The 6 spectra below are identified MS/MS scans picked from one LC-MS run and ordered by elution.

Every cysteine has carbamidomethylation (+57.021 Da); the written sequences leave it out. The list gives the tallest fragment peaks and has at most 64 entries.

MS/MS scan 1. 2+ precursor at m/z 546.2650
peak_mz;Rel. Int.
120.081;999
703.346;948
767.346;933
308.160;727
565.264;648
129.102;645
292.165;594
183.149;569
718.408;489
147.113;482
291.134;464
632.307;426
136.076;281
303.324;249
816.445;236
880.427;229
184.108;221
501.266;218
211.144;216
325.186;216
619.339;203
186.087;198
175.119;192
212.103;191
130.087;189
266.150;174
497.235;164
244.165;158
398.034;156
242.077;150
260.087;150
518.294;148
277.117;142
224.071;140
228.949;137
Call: NPIAMAEAM(ox)K
Probability correct: 0.85
PTMs: oxidation on M9
Calculated monoisotopic mass: 1090.5151 Da
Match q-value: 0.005
Annotated peaks: 129.10 [y(1)-H2O] | 130.09 [y(1)-NH3] | 147.11 [y(1)] | 184.11 [a(2)] | 212.10 [b(2)] | 308.16 [b(3)-NH3] | 325.19 [b(3)] | 501.27 [y(5)-CH4SO] | 565.26 [y(5)] | 632.31 [y(6)-CH4SO] | 703.35 [y(7)-CH4SO] | 767.35 [y(7)] | 880.43 [y(8)]

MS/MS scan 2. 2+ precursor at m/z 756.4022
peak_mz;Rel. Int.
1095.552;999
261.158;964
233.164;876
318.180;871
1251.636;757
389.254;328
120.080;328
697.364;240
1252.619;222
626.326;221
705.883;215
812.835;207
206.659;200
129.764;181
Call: FLGVAQQAHEGNLK
Probability correct: 0.90
PTMs: none
Calculated monoisotopic mass: 1510.7892 Da
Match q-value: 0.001
Annotated peaks: 120.08 [immonium F] | 233.16 [a(2)] | 261.16 [b(2)] | 318.18 [b(3)] | 626.33 [y(12)(2+)] | 697.36 [y(6)] | 1095.55 [y(10)] | 1251.64 [y(12)] | 1252.62 [b(12)]

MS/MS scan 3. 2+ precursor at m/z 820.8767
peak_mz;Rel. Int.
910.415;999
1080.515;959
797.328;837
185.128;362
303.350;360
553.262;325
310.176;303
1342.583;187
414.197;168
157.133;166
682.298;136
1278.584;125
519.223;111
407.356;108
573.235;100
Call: IANDM(ox)GLIDENEYK
Probability correct: 0.99
PTMs: oxidation on M5
Calculated monoisotopic mass: 1639.7400 Da
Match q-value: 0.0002
Annotated peaks: 157.13 [a(2)] | 185.13 [b(2)] | 310.18 [y(2)] | 414.20 [b(4)] | 553.26 [y(4)] | 682.30 [y(5)] | 797.33 [y(6)] | 910.42 [y(7)] | 1080.52 [y(9)] | 1278.58 [y(11)-CH4SO] | 1342.58 [y(11)]

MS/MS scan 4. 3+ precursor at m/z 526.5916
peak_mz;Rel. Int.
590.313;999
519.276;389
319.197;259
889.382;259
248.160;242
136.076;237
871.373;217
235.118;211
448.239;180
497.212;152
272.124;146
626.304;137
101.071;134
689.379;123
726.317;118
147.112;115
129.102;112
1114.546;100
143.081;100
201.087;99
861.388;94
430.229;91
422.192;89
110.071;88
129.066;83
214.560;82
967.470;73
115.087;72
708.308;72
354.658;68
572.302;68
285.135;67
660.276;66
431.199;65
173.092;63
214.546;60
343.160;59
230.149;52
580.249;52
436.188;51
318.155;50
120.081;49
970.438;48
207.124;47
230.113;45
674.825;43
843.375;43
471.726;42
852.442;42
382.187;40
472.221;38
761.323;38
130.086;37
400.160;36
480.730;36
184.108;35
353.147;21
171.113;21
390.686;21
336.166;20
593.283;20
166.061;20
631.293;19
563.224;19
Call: GATPHFDYVAAEATK
Probability correct: 0.99
PTMs: none
Calculated monoisotopic mass: 1576.7522 Da
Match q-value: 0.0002
Annotated peaks: 101.07 [a(2)] | 110.07 [immonium H] | 115.09 [int AA-CO] | 120.08 [immonium F] | 129.07 [b(2)] | 129.10 [y(1)-H2O] | 130.09 [y(1)-NH3] | 136.08 [immonium Y] | 143.08 [int AA] | 147.11 [y(1)] | 171.11 [int VA] | 173.09 [int AT] | 201.09 [int AE] | 207.12 [int PH-CO] | 230.11 [b(3)] | 230.15 [y(2)-H2O] | 235.12 [int PH] | 248.16 [y(2)] | 272.12 [int AAE] | 285.14 [int HF] | 318.16 [int TPH-H2O] | 319.20 [y(3)] | 336.17 [int TPH] | 343.16 [int AAEA] | 354.66 [b(7)-H2O(2+)] | 382.19 [int PHF] | 400.16 [int HFD] | 430.23 [y(4)-H2O] | 436.19 [b(8)-H2O(2+)] | 448.24 [y(4)] | 497.21 [int PHFD] | 519.28 [y(5)] | 563.22 [int HFDY] | 572.30 [y(6)-H2O] | 590.31 [y(6)] | 593.28 [b(6)-H2O] | 626.30 [y(11)(2+)] | 660.28 [int PHFDY] | 674.83 [y(12)(2+)] | 689.38 [y(7)] | 708.31 [b(7)-H2O] | 726.32 [b(7)] | 852.44 [y(8)] | 861.39 [a(8)] | 871.37 [b(8)-H2O] | 889.38 [b(8)] | 967.47 [y(9)] | 970.44 [b(9)-H2O] | 1114.55 [y(10)]

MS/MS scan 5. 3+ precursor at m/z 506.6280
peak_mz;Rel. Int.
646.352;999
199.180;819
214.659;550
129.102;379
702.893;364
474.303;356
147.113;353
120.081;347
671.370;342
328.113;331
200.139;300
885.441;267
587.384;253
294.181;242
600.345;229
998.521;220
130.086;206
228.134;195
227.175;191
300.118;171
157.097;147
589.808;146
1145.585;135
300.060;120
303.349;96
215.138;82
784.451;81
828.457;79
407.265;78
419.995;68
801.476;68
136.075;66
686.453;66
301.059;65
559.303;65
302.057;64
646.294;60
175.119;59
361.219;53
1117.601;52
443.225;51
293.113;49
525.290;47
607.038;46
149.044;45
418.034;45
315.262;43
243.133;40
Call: IILENKREDLFK
Probability correct: 0.99
PTMs: none
Calculated monoisotopic mass: 1516.8613 Da
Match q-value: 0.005
Annotated peaks: 120.08 [immonium F] | 129.10 [y(1)-H2O] | 130.09 [y(1)-NH3] | 147.11 [y(1)] | 199.18 [a(2)] | 215.14 [int LE-CO] | 227.18 [b(2)] | 243.13 [int LE] | 294.18 [y(2)] | 407.27 [y(3)] | 525.29 [y(8)(2+)] | 589.81 [y(9)(2+)] | 646.35 [y(10)(2+)] | 702.89 [y(11)(2+)]

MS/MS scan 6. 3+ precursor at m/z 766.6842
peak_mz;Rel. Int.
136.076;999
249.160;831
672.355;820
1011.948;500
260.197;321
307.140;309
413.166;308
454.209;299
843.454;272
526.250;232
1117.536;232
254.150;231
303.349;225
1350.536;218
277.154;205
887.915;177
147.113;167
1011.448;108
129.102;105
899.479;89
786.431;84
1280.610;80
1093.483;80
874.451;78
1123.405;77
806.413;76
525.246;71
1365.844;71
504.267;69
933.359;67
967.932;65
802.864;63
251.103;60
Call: IYSCGLCMNHYNIPAEDLK
Probability correct: 0.99
PTMs: only the fixed ones
Calculated monoisotopic mass: 2297.0279 Da
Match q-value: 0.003
Annotated peaks: 129.10 [y(1)-H2O] | 136.08 [immonium Y] | 147.11 [y(1)] | 249.16 [a(2)] | 251.10 [int YS] | 260.20 [y(2)] | 277.15 [b(2)] | 413.17 [int PAED] | 504.27 [y(4)] | 526.25 [int PAEDL] | 672.36 [y(6)] | 802.86 [y(13)(2+)] | 887.92 [y(15)(2+)] | 899.48 [y(8)] | 967.93 [y(16)(2+)] | 1011.45 [y(17)(2+)]

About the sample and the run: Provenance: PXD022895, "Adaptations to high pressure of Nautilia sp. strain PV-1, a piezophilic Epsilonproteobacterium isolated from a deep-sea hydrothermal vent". Sample: Nautilia sp. PV-1. Conditions of this sample: strain: PV-1; material: cells; genome: NZ_CP026530. Proteins were cut into peptides with trypsin. The measurements were made on Q Exactive HF.